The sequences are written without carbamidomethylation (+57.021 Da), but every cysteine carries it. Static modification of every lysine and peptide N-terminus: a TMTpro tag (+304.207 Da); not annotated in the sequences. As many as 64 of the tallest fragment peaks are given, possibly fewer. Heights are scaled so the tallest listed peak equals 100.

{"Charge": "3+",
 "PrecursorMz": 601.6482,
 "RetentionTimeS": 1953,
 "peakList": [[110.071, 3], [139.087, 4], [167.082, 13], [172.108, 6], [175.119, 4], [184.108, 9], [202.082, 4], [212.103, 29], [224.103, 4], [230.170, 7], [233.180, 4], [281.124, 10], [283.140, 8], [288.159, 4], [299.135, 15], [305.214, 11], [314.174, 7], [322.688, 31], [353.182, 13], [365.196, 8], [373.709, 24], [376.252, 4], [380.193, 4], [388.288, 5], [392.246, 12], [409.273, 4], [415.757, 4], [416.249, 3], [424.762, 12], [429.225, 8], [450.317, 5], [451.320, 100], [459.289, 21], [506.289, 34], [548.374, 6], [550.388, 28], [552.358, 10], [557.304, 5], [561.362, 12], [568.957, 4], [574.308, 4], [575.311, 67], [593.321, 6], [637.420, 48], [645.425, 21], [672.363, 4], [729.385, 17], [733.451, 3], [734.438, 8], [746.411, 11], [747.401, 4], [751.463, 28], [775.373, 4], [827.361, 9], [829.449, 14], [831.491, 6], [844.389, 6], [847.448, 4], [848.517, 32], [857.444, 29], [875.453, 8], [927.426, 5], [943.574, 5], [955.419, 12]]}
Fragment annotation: 184.108 [internal PN-CO], 202.082 [internal NS], 212.103 [internal PN], 281.124 [internal PNS-H2O], 283.140 [internal PGQ], 299.135 [internal PNS], 305.214 [intact tag], 380.193 [internal PGQP], 392.246 [b1], 415.757 [y5-H2O(2+)], 416.249 [y5-NH3(2+)], 424.762 [y5(2+)], 451.320 [y1], 506.289 [b2], 550.388 [y2], 575.311 [b3-H3PO4], 637.420 [y3], 672.363 [b4-H3PO4], 729.385 [b5-H3PO4], 733.451 [y4-H2O], 734.438 [y4-NH3], 751.463 [y4], 827.361 [b5], 831.491 [y5-NH3], 848.517 [y5], 857.444 [b6-H3PO4], 927.426 [a6], 955.419 [b6]
Best match: SNS[Phospho]PGQPNSVK
Match confidence: secure, 99%
Modifications: phosphorylation on S3
Chemical formula: C61[13C]14H126N17[15N]4O27P
Cleavages seen: 8 of 10
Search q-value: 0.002
Protein match: RNA-binding protein 25 (RBM25, P49756)

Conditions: Organism(s): Homo sapiens. The sample: strain: HEC-50B; material: cells; time: 12 days culture; extract: phosphopeptides (Fe-NTA enrichment); mixed conditions: wild type and MAPK14 knockout, 2D monolayer and 3D spheroid; fraction: 3. The protein sample was treated with trypsin for digestion. The measurements used Orbitrap Exploris 480 as the mass spectrometer and HCD for fragmentation.